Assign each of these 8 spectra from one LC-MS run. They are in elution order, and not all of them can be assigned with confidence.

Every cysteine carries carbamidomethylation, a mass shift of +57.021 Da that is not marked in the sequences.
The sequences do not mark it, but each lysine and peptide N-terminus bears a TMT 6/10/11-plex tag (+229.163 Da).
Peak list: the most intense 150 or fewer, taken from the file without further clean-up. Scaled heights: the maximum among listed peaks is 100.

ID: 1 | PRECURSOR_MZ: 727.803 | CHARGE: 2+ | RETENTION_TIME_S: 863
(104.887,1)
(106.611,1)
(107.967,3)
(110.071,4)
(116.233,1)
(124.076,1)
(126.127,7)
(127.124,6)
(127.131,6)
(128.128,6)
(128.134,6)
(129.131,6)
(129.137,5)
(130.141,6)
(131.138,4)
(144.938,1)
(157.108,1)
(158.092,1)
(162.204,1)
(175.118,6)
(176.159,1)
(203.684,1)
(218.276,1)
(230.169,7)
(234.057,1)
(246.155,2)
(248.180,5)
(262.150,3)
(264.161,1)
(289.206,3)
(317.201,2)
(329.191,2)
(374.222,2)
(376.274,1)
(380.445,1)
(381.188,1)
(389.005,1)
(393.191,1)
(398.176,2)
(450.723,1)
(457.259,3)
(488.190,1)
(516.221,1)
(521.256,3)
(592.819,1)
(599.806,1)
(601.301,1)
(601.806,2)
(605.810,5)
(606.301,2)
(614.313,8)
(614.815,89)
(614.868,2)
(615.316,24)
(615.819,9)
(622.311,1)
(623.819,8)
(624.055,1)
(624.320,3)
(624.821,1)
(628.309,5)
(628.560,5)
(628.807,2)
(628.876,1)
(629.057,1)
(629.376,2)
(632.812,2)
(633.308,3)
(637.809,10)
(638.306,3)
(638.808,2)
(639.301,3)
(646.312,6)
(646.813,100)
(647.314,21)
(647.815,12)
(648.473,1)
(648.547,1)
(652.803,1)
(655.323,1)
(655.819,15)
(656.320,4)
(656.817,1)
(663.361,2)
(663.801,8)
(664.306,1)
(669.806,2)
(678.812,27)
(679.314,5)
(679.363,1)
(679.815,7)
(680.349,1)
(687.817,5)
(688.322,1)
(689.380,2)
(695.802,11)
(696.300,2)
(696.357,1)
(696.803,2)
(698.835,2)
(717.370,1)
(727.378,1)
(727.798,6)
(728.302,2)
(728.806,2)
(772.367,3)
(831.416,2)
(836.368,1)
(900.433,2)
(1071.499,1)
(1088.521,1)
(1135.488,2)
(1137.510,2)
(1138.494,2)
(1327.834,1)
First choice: SGM[Oxidation]PYNS[Phospho]M[Oxidation]AR (prob. 85%)
Peak labels:
175.118	y1
246.155	y2
393.191	y3
317.201	b1
374.222	b2
521.256	b3
157.108	y1-H2O
158.092	y1-NH3
329.191	y3-CH4SO
836.368	y7-H3PO4
457.259	b3-CH4SO
717.370	b5-CH4SO
831.416	b6-CH4SO
289.206	a1
678.812	parent-H3PO4^2+
695.802	parent-CH4SO^2+
727.798	parent^2+
230.169	tag ion
126.127	reporter ion
127.124	reporter ion
127.131	reporter ion
128.128	reporter ion
128.134	reporter ion
129.131	reporter ion
129.137	reporter ion
130.141	reporter ion
131.138	reporter ion
679.314	parent-H3PO4^2+ iso1
679.815	parent-H3PO4^2+ iso2
696.300	parent-CH4SO^2+ iso1
696.803	parent-CH4SO^2+ iso2
728.302	parent^2+ iso1
728.806	parent^2+ iso2

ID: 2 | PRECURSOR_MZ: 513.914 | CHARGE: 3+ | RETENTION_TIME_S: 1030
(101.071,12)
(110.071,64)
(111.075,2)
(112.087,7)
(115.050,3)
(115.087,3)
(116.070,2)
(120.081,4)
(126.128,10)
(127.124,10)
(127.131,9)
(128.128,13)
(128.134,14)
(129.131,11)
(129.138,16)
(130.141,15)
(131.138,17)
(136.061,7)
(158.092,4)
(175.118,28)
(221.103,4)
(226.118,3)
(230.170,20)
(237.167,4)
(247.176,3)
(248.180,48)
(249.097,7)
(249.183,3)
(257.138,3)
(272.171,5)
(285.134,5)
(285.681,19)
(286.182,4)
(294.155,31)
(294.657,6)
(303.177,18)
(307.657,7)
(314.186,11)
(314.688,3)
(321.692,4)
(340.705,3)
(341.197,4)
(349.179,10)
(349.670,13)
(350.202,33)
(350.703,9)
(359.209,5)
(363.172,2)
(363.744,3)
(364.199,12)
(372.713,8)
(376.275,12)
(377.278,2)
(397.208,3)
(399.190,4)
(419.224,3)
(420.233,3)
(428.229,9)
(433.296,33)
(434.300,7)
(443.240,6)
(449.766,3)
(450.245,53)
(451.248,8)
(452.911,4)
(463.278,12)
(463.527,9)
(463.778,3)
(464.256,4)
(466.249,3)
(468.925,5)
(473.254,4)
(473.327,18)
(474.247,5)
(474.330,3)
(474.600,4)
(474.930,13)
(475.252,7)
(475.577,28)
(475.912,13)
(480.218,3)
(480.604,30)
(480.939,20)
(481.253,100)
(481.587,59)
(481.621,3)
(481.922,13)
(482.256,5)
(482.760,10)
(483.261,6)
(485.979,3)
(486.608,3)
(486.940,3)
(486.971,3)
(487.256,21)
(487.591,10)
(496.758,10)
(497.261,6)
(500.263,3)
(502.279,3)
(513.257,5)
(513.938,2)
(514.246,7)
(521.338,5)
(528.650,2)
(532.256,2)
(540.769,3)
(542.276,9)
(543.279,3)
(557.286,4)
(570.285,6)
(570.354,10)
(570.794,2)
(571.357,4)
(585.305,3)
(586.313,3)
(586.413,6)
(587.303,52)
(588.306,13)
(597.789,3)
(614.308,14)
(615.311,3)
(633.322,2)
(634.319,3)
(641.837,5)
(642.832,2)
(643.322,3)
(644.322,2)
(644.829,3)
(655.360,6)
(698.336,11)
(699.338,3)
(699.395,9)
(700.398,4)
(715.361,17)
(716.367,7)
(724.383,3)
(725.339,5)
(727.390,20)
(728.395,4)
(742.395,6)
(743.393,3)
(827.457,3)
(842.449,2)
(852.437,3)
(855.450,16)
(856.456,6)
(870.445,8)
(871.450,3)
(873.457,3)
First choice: GGSS[Phospho]GGLQHFQR (prob. 55%) or GGS[Phospho]SGGLQHFQR (prob. 40%)
The site of the modification is ambiguous.
Peak labels, taking the likeliest candidate:
175.118	y1
303.177	y2
450.245	y3
587.303	y4
294.155	y4^2+
715.361	y5
443.240	y7^2+
158.092	y1-NH3
698.336	y5-NH3
349.670	y5-NH3^2+
500.263	b4-H3PO4
557.286	b5-H3PO4
614.308	b6-H3PO4
727.390	b7-H3PO4
855.450	b8-H3PO4
496.758	b9-H3PO4^2+
634.319	b11-H3PO4^2+
481.253	parent-H3PO4^3+
115.050	GG internal
257.138	HF-CO internal
285.134	HF internal
101.071	imm. Q
110.071	imm. H
112.087	imm. R-NH3
120.081	imm. F
230.170	tag ion
126.128	reporter ion
127.124	reporter ion
127.131	reporter ion
128.128	reporter ion
128.134	reporter ion
129.131	reporter ion
129.138	reporter ion
130.141	reporter ion
131.138	reporter ion
111.075	imm. H iso1
294.657	y4^2+ iso1
451.248	y3 iso1
481.587	parent-H3PO4^3+ iso1
481.922	parent-H3PO4^3+ iso2
482.256	parent-H3PO4^3+ iso3
497.261	b9-H3PO4^2+ iso1
588.306	y4 iso1
615.311	b6-H3PO4 iso1
699.338	y5-NH3 iso1
716.367	y5 iso1
728.395	b7-H3PO4 iso1
856.456	b8-H3PO4 iso1

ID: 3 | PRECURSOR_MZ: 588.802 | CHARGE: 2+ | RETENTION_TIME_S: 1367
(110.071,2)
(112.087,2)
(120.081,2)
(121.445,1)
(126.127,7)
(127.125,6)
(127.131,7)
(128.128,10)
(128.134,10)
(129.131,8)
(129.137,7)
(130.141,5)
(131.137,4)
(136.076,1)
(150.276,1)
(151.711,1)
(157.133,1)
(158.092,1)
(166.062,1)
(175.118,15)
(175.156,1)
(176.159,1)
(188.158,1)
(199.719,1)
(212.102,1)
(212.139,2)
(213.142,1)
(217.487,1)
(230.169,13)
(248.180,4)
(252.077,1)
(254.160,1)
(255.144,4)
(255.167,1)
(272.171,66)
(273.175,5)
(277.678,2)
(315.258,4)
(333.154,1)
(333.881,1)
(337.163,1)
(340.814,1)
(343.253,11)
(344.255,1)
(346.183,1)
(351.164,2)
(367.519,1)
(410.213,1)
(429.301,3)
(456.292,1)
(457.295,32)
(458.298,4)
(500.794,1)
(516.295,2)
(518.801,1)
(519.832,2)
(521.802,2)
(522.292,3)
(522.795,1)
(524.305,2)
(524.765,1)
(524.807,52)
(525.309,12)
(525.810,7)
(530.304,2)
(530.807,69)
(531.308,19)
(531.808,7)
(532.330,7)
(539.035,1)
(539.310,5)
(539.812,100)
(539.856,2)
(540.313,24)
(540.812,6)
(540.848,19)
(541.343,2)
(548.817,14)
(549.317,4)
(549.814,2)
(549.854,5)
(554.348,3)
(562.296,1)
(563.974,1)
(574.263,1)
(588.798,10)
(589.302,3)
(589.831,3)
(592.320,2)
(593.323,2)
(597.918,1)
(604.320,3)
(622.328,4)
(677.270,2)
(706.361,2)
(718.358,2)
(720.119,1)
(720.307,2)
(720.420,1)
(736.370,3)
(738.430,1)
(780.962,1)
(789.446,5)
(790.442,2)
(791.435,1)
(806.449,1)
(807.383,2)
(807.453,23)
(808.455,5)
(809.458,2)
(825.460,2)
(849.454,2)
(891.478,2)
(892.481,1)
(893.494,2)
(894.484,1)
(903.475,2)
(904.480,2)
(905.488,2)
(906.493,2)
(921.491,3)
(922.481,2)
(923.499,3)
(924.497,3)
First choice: LNPPSS[Phospho]PR (prob. 99%)
Peak labels:
175.118	y1
272.171	y2
720.307	y6
343.253	b1
457.295	b2
554.348	b3
738.430	b5
158.092	y1-NH3
254.160	y2-H2O
255.144	y2-NH3
622.328	y6-H3PO4
736.370	y7-H3PO4
720.420	b5-H2O
807.453	b6-H3PO4
315.258	a1
429.301	a2
539.812	parent-H3PO4^2+
588.798	parent^2+
212.102	NP internal
112.087	imm. R-NH3
230.169	tag ion
126.127	reporter ion
127.125	reporter ion
127.131	reporter ion
128.128	reporter ion
128.134	reporter ion
129.131	reporter ion
129.137	reporter ion
130.141	reporter ion
131.137	reporter ion
273.175	y2 iso1
344.255	b1 iso1
458.298	b2 iso1
540.313	parent-H3PO4^2+ iso1
540.812	parent-H3PO4^2+ iso2
589.302	parent^2+ iso1
808.455	b6-H3PO4 iso1
809.458	b6-H3PO4 iso2

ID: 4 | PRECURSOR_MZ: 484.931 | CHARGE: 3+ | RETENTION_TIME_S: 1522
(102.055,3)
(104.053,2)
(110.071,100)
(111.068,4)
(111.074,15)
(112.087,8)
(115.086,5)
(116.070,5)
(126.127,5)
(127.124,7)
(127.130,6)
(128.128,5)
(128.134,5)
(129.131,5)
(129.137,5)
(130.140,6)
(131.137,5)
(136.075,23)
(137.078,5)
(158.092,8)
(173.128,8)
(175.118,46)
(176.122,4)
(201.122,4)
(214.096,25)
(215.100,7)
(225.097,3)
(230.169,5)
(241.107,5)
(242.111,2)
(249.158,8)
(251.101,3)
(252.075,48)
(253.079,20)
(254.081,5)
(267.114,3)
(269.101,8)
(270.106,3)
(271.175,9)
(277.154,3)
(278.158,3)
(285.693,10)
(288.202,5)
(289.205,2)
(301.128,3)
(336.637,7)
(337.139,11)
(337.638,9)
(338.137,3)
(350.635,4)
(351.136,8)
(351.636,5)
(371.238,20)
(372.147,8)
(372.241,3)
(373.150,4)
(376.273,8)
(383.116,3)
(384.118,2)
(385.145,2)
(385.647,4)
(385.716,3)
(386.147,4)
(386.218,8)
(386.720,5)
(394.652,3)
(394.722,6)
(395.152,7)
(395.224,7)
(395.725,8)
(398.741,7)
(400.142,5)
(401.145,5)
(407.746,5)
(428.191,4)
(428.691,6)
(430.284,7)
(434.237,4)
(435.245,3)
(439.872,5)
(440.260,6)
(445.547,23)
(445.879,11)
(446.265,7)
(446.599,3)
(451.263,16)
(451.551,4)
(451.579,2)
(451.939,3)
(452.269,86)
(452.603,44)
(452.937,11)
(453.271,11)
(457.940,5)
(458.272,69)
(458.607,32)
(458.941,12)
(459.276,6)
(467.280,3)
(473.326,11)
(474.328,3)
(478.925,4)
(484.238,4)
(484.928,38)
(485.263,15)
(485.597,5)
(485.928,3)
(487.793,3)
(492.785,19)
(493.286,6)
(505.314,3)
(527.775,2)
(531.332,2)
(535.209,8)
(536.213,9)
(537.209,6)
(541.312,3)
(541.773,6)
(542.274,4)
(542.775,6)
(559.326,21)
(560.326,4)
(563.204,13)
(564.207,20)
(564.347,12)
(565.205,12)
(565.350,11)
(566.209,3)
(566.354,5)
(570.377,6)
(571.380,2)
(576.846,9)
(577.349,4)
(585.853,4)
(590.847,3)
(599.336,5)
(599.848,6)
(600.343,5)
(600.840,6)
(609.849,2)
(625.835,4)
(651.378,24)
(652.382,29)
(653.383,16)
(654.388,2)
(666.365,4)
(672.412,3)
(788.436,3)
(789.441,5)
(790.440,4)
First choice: SLEISRS[Phospho]PVR (prob. 85%) or SLEIS[Phospho]RSPVR (prob. 10%)
The site of the modification is ambiguous.
Peak labels, taking the likeliest candidate:
175.118	y1
371.238	y3
430.284	b2
559.326	b3
672.412	b4
458.272	b6^2+
541.773	b7^2+
158.092	y1-NH3
440.260	y4-H3PO4
398.741	y7-H3PO4^2+
541.312	b3-H2O
492.785	b7-H3PO4^2+
590.847	b9-H3PO4^2+
531.332	a3
452.269	parent-H3PO4^3+
478.925	parent-H2O^3+
484.928	parent^3+
102.055	imm. E
112.087	imm. R-NH3
230.169	tag ion
126.127	reporter ion
127.124	reporter ion
127.130	reporter ion
128.128	reporter ion
128.134	reporter ion
129.131	reporter ion
129.137	reporter ion
130.140	reporter ion
131.137	reporter ion
176.122	y1 iso1
372.241	y3 iso1
452.603	parent-H3PO4^3+ iso1
452.937	parent-H3PO4^3+ iso2
453.271	parent-H3PO4^3+ iso3
485.263	parent^3+ iso1
485.597	parent^3+ iso2
485.928	parent^3+ iso3
493.286	b7-H3PO4^2+ iso1
542.274	b7^2+ iso1
560.326	b3 iso1

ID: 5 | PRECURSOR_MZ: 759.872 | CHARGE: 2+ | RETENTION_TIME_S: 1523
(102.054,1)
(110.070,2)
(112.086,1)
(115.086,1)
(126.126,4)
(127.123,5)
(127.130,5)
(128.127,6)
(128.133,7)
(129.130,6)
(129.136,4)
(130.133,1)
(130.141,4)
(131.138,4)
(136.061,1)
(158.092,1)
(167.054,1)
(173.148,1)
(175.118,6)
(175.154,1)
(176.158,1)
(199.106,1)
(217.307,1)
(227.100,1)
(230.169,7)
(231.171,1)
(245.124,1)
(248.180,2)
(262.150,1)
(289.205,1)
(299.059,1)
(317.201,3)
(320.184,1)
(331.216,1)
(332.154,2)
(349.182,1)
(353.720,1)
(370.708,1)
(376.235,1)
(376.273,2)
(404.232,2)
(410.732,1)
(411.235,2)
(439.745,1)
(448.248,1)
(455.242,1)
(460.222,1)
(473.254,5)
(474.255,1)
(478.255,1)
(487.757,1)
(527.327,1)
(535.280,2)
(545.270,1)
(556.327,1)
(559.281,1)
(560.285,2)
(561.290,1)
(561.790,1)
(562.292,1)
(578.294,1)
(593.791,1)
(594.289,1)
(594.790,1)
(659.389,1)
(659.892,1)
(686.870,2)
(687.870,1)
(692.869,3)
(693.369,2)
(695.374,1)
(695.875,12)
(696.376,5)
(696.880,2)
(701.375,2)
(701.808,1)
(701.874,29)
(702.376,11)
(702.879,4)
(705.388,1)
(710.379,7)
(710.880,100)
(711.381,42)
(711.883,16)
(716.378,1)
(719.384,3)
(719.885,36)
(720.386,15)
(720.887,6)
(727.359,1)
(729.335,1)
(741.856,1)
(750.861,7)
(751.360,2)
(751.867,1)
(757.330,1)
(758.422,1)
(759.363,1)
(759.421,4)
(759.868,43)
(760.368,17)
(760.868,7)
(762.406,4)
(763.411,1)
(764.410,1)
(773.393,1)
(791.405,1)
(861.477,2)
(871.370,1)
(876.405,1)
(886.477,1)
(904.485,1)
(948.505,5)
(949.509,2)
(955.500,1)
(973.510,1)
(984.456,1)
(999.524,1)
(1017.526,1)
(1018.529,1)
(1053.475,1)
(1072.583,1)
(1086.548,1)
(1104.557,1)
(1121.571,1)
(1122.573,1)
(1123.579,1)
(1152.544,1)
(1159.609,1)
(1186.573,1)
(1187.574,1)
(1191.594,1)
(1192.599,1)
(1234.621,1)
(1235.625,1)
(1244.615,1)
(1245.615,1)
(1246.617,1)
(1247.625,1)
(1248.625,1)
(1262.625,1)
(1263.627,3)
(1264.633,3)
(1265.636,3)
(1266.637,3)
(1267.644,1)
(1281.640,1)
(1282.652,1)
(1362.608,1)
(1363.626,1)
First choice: SSS[Phospho]SVGGLSVSSR (prob. 98%)
Peak labels:
175.118	y1
262.150	y2
349.182	y3
448.248	y4
535.280	y5
705.388	y7
762.406	y8
861.477	y9
948.505	y10
317.201	b1
404.232	b2
757.330	b5
871.370	b7
984.456	b8
158.092	y1-NH3
245.124	y2-NH3
332.154	y3-NH3
1017.526	y11-H3PO4
1104.557	y12-H3PO4
473.254	b3-H3PO4
560.285	b4-H3PO4
716.378	b6-H3PO4
773.393	b7-H3PO4
886.477	b8-H3PO4
973.510	b9-H3PO4
1053.475	b9-H2O
1072.583	b10-H3PO4
1152.544	b10-H2O
1159.609	b11-H3PO4
289.205	a1
376.235	a2
729.335	a5
710.880	parent-H3PO4^2+
750.861	parent-H2O^2+
759.868	parent^2+
112.086	imm. R-NH3
230.169	tag ion
126.126	reporter ion
127.123	reporter ion
127.130	reporter ion
128.127	reporter ion
128.133	reporter ion
129.130	reporter ion
129.136	reporter ion
130.133	reporter ion
130.141	reporter ion
131.138	reporter ion
231.171	tag ion iso1
474.255	b3-H3PO4 iso1
561.290	b4-H3PO4 iso1
711.381	parent-H3PO4^2+ iso1
711.883	parent-H3PO4^2+ iso2
751.360	parent-H2O^2+ iso1
751.867	parent-H2O^2+ iso2
760.368	parent^2+ iso1
760.868	parent^2+ iso2
763.411	y8 iso1
764.410	y8 iso2
949.509	y10 iso1
1018.529	y11-H3PO4 iso1

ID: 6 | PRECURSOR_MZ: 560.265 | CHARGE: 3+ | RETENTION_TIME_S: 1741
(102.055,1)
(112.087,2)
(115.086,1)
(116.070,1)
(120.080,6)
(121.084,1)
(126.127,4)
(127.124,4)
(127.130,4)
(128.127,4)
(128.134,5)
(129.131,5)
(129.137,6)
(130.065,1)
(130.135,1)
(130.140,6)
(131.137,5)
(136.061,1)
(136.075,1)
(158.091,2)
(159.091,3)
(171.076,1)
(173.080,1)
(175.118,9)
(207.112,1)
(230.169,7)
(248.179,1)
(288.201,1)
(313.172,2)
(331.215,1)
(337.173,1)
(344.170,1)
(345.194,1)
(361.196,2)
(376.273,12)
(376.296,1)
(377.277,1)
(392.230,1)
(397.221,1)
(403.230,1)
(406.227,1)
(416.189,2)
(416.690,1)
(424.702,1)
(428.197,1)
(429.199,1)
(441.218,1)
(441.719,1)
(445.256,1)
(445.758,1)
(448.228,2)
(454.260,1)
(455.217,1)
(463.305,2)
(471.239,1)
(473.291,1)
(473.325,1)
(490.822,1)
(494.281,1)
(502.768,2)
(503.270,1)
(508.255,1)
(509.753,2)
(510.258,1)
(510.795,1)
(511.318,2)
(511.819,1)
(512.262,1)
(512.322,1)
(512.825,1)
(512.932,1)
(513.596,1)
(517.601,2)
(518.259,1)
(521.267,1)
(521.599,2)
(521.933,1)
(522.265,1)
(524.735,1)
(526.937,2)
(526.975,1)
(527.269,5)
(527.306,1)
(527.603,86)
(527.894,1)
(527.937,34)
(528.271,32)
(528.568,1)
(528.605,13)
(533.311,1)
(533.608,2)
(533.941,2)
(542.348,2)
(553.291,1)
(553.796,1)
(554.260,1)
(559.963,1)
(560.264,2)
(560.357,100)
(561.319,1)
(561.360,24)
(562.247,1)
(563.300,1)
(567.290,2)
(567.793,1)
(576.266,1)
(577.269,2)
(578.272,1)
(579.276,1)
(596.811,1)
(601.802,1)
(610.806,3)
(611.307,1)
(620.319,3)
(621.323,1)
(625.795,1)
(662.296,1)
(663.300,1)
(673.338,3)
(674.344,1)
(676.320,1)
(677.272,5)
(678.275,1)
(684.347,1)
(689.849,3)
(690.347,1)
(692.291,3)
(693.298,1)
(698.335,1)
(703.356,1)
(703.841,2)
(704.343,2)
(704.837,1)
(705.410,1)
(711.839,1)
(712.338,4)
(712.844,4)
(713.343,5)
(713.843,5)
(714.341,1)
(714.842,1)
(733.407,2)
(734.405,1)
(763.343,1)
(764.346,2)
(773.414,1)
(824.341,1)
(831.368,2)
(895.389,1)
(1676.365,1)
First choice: T[Phospho]YSGIRDESWR (prob. 50%) or TYS[Phospho]GIRDESWR (prob. 45%)
The site of the modification is ambiguous.
Peak labels, taking the likeliest candidate:
175.118	y1
361.196	y2
448.228	y3
577.269	y4
692.291	y5
424.702	y6^2+
509.753	y8^2+
158.091	y1-NH3
344.170	y2-NH3
831.368	y6-NH3
416.189	y6-NH3^2+
625.795	y10-H2O^2+
563.300	b3-H3PO4
620.319	b4-H3PO4
733.407	b5-H3PO4
445.256	b6-H3PO4^2+
502.768	b7-H3PO4^2+
567.290	b8-H3PO4^2+
610.806	b9-H3PO4^2+
703.841	b10-H3PO4^2+
527.603	parent-H3PO4^3+
554.260	parent-H2O^3+
560.264	parent^3+
102.055	imm. E
112.087	imm. R-NH3
136.075	imm. Y
159.091	imm. W
230.169	tag ion
126.127	reporter ion
127.124	reporter ion
127.130	reporter ion
128.127	reporter ion
128.134	reporter ion
129.131	reporter ion
129.137	reporter ion
130.135	reporter ion
130.140	reporter ion
131.137	reporter ion
416.690	y6-NH3^2+ iso1
445.758	b6-H3PO4^2+ iso1
503.270	b7-H3PO4^2+ iso1
510.258	y8^2+ iso1
527.937	parent-H3PO4^3+ iso1
528.271	parent-H3PO4^3+ iso2
528.605	parent-H3PO4^3+ iso3
567.793	b8-H3PO4^2+ iso1
578.272	y4 iso1
611.307	b9-H3PO4^2+ iso1
621.323	b4-H3PO4 iso1
693.298	y5 iso1
704.343	b10-H3PO4^2+ iso1
734.405	b5-H3PO4 iso1

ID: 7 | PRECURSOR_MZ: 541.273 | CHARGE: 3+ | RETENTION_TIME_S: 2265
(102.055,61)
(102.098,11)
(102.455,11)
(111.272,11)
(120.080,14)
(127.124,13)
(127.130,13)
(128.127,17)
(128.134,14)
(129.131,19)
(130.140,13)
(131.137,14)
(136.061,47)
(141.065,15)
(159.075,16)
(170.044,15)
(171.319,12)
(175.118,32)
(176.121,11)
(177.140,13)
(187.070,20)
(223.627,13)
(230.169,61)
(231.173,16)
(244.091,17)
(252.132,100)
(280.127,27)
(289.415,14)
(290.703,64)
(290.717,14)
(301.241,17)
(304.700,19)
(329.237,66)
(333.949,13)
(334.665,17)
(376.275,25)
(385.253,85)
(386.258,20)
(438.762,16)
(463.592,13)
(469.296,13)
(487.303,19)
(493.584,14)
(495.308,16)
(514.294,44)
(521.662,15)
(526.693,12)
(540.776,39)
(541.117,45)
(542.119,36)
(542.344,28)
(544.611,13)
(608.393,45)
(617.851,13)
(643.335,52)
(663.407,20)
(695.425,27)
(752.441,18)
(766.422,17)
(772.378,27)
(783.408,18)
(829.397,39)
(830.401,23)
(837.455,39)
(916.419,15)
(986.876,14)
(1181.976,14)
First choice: VPS[Phospho]LSGEEEPLR (prob. 98%)
Peak labels:
175.118	y1
385.253	y3
514.294	y4
643.335	y5
772.378	y6
829.397	y7
916.419	y8
329.237	b1
495.308	b3-H3PO4
608.393	b4-H3PO4
695.425	b5-H3PO4
752.441	b6-H3PO4
301.241	a1
102.055	imm. E
230.169	tag ion
127.124	reporter ion
127.130	reporter ion
128.127	reporter ion
128.134	reporter ion
129.131	reporter ion
130.140	reporter ion
131.137	reporter ion
176.121	y1 iso1
231.173	tag ion iso1
386.258	y3 iso1
830.401	y7 iso1

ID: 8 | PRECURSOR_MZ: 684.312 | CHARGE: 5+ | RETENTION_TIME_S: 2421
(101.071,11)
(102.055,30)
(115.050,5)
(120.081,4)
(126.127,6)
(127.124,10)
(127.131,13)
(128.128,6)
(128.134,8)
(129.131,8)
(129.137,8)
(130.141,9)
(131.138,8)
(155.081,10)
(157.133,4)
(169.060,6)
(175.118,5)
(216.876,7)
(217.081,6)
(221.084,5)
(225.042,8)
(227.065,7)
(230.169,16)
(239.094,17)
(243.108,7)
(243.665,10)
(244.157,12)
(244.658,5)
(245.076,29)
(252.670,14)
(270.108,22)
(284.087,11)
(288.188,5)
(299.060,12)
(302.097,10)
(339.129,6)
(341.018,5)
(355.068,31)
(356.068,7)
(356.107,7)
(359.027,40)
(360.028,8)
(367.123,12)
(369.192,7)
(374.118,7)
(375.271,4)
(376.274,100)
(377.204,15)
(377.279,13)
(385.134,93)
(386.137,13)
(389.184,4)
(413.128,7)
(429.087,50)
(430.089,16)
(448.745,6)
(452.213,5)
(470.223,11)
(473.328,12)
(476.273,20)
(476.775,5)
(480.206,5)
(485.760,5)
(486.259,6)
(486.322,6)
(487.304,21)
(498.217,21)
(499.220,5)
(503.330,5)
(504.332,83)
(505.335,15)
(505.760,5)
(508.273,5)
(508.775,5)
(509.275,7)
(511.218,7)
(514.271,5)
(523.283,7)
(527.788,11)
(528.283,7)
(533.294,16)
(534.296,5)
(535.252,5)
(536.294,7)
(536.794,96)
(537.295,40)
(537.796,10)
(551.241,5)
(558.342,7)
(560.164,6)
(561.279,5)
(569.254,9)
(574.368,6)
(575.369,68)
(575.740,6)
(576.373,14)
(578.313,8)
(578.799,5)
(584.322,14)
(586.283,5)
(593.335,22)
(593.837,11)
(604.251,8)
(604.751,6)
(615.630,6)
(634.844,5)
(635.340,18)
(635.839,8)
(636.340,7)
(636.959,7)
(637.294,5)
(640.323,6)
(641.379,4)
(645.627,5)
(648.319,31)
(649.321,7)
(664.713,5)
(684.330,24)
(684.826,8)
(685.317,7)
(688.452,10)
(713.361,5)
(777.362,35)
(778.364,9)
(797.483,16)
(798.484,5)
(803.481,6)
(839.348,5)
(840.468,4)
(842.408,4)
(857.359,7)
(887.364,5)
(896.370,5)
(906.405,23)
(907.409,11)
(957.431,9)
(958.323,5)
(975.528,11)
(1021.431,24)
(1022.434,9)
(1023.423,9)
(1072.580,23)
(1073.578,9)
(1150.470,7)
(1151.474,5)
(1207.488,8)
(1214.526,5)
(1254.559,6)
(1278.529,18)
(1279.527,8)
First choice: M[Oxidation]VGDEEDEGALS[Phospho]DSEGNTALPGDDLAQK (prob. 45%) or M[Oxidation]VGDEEDEGALSDS[Phospho]EGNTALPGDDLAQK (prob. 45%) or M[Oxidation]VGDEEDEGALSDSEGNT[Phospho]ALPGDDLAQK (prob. 10%)
The site of the modification is ambiguous.
Peak labels, taking the likeliest candidate:
376.274	y1
504.332	y2
252.670	y2^2+
575.369	y3
288.188	y3^2+
688.452	y4
803.481	y5
975.528	y7
1072.580	y8
536.794	y8^2+
593.335	y9^2+
377.204	b1
476.273	b2
533.294	b3
648.319	b4
777.362	b5
906.405	b6
1021.431	b7
1150.470	b8
1207.488	b9
1278.529	b10
486.322	y2-H2O
487.304	y2-NH3
244.157	y2-NH3^2+
558.342	y3-NH3
527.788	y8-H2O^2+
528.283	y8-NH3^2+
584.322	b4-CH4SO
713.361	b5-CH4SO
842.408	b6-CH4SO
957.431	b7-CH4SO
1214.526	b10-CH4SO
664.713	parent-H3PO4^5+
155.081	PG internal
217.081	SE internal
227.065	DE-H2O internal
245.076	DE internal
270.108	PGD internal
284.087	GDE-H2O internal
302.097	GDE internal
356.107	DEE-H2O internal
374.118	DEE internal
385.134	PGDD internal
498.217	PGDDL internal
569.254	PGDDLA internal
101.071	imm. Q
102.055	imm. E
230.169	tag ion
126.127	reporter ion
127.124	reporter ion
127.131	reporter ion
128.128	reporter ion
128.134	reporter ion
129.131	reporter ion
129.137	reporter ion
130.141	reporter ion
131.138	reporter ion
244.658	y2-NH3^2+ iso1
377.279	y1 iso1
386.137	PGDD internal iso1
499.220	PGDDL internal iso1
505.335	y2 iso1
534.296	b3 iso1
537.295	y8^2+ iso1
537.796	y8^2+ iso2
576.373	y3 iso1
593.837	y9^2+ iso1
649.321	b4 iso1
778.364	b5 iso1
907.409	b6 iso1
1022.434	b7 iso1
1073.578	y8 iso1
1151.474	b8 iso1
1279.527	b10 iso1

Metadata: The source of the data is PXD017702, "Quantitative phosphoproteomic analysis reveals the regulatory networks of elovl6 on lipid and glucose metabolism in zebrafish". Source organism: Danio rerio. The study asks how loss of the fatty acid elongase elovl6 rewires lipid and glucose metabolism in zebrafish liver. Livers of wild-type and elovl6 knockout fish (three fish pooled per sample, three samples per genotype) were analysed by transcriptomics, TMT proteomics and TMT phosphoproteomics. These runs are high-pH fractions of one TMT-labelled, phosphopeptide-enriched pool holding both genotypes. Recorded for this sample: material: liver; extract: IMAC phosphopeptide enrichment; tmt mix: wild type and elovl6 knockout livers. Protease used: trypsin. The instrument was Q Exactive Plus, and the fragmentation method was HCD.